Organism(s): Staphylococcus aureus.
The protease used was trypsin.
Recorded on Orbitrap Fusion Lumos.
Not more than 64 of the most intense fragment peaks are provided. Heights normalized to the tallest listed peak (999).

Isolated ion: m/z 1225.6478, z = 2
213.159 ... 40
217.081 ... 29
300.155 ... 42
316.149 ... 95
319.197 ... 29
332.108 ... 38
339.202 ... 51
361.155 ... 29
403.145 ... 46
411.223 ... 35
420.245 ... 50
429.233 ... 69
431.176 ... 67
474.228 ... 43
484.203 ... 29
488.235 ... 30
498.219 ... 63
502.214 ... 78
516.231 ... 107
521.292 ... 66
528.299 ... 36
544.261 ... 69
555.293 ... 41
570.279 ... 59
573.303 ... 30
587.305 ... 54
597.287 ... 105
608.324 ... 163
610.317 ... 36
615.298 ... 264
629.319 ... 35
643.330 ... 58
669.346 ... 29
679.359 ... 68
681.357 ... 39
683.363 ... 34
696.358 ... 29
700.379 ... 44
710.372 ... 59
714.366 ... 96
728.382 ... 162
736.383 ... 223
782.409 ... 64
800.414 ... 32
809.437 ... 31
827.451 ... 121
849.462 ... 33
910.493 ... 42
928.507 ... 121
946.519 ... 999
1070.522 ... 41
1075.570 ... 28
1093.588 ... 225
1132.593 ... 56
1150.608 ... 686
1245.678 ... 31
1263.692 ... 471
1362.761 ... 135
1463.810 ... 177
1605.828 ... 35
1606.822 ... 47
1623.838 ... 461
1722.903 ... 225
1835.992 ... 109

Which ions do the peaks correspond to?
  213.159 internal VL
  217.081 internal SE
  300.155 b3
  316.149 internal SEV
  319.197 y3
  332.108 internal DSE
  339.202 internal PLGA
  361.155 internal VC(cam)T
  403.145 internal ADSE
  420.245 y4
  429.233 internal SEVL
  431.176 internal DSEV
  488.235 a5
  498.219 b5-H2O
  516.231 b5
  521.292 y5
  587.305 a6
  597.287 b6-H2O
  608.324 y6
  615.298 b6
  679.359 y7
  710.372 b7-H2O
  728.382 b7
  736.383 y8
  809.437 b8-H2O
  827.451 b8
  849.462 y9
  928.507 y10-H2O
  946.519 y10
  1070.522 b10-H2O
  1075.570 y11-H2O
  1093.588 y11
  1132.593 y12-H2O
  1150.608 y12
  1245.678 y13-H2O
  1263.692 y13
  1362.761 y14
  1463.810 y15
  1605.828 y16-H2O
  1606.822 y16-NH3
  1623.838 y16
  1722.903 y17
  1835.992 y18

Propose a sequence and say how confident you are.
LADSEVLVC(cam)TVIGFPLGASTTATK
Estimated confidence: high

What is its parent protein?
Deoxyribose-phosphate aldolase 1 (deoC1, P61108), residues 50 to 73 (shared; other genes: 1).

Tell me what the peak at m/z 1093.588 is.
The ion y11 accounts for m/z 1093.588: the last 11 residues (FPLGASTTATK), charge 1+.